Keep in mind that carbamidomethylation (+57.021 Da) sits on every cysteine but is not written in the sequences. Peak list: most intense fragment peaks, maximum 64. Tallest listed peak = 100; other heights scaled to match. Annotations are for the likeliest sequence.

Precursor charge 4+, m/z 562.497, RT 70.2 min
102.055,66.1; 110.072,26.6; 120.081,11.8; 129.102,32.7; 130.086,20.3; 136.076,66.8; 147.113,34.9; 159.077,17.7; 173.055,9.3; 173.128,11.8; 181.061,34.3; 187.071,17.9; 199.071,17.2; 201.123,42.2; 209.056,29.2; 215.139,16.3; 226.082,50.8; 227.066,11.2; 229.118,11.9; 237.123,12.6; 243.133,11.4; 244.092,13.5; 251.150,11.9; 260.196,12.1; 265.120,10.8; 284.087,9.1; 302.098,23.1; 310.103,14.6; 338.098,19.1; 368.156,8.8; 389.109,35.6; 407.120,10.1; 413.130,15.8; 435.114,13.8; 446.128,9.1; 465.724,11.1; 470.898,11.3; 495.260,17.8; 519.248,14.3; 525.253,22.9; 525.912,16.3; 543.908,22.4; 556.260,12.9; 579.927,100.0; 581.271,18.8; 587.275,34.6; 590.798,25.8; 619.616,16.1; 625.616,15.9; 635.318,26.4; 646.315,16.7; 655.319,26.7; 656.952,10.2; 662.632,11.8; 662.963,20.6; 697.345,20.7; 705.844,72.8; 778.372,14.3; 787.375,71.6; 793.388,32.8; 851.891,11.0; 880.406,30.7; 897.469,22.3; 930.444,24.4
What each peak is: 705.84 is y12^2; 787.38 is y13^2; 136.08 is immonium Y; 102.06 is a1; 226.08 is b2-H2O; 147.11 is y1; 587.28 is y15^3; 793.39 is y7; 129.10 is y1-H2O; 880.41 is y15^2; 655.32 is y11^2; 110.07 is immonium H; 635.32 is y5; 590.80 is y10^2; 930.44 is y8; 302.10 is int. EN(+0.98)G; 525.25 is y13^3; 130.09 is y1-NH3; 187.07 is int. GE; 159.08 is int. SA; 646.32 is y11-H2O^2; 625.62 is y16^3; 778.37 is y13-H2O^2; 244.09 is b2; 237.12 is int. YT-CO; 260.20 is y2; 251.15 is int. HL; 470.90 is y12^3; 227.07 is b2-NH3; 465.72 is y8^2; 851.89 is y14^2; 265.12 is int. YT; 173.06 is int. N(+0.98)G; 284.09 is int. EN(+0.98)G-H2O; 368.16 is int. TEH
What it could be:
1) ENEN(+0.98)GEYTEHLHSASCQIK, secure
Mods: deamidation on N4
Formula: C92H139N27O37S
Species: Homo sapiens
Measured neutral mass: 2245.959 Da
Stretches of unproven order: E1-N2, H10-L11, S13-A14, S15-Q17

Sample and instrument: The sample was sourced from Homo sapiens. Recorded for this sample: material: colorectal tissue, microdissected cells (FFPE); clinical group: adenoma. Protein cleavage by trypsin. Fragmented by HCD.